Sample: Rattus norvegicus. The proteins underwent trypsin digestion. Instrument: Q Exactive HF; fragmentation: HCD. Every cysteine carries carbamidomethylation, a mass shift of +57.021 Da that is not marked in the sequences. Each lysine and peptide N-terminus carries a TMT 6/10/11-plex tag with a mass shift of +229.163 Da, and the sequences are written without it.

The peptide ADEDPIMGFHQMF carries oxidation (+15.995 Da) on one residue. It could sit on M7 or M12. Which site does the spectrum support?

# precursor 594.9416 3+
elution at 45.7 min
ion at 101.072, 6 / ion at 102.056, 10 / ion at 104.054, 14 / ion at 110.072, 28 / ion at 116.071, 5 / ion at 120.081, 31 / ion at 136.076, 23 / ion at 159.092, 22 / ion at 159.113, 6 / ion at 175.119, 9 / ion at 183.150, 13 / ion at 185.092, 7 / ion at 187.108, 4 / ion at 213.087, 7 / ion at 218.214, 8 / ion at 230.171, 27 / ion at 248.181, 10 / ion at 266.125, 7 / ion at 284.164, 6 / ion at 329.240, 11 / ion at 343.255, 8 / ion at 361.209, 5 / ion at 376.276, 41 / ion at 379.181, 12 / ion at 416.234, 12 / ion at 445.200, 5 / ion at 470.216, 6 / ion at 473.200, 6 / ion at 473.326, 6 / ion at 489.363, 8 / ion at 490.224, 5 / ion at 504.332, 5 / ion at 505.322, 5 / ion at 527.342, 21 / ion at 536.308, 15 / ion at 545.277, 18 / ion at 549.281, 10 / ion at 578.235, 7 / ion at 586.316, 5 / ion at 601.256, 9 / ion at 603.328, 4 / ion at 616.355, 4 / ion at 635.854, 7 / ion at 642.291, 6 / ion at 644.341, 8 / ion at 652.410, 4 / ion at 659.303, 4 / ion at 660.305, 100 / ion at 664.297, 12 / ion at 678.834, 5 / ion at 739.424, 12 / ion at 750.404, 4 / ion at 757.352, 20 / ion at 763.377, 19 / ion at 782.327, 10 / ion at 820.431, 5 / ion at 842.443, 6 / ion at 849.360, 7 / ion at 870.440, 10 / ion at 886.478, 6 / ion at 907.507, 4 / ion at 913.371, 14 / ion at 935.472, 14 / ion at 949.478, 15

Modification site M12, peptide ADEDPIMGFHQM[Oxidation]F. Take y4 at 578.235 and y6 at 782.327: this evidence fits M12 and not M7.

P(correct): 95%
Annotation: y4 = 578.235, y6 = 782.327, y7 = 913.371, b2 = 416.234, b3 = 545.277, b4 = 660.305, b5 = 757.352, b6 = 870.440, b4-H2O = 642.291, a6 = 842.443, GFHQ internal = 470.216, Q immonium = 101.072, E immonium = 102.056, M immonium = 104.054, H immonium = 110.072, F immonium = 120.081, tag ion = 230.171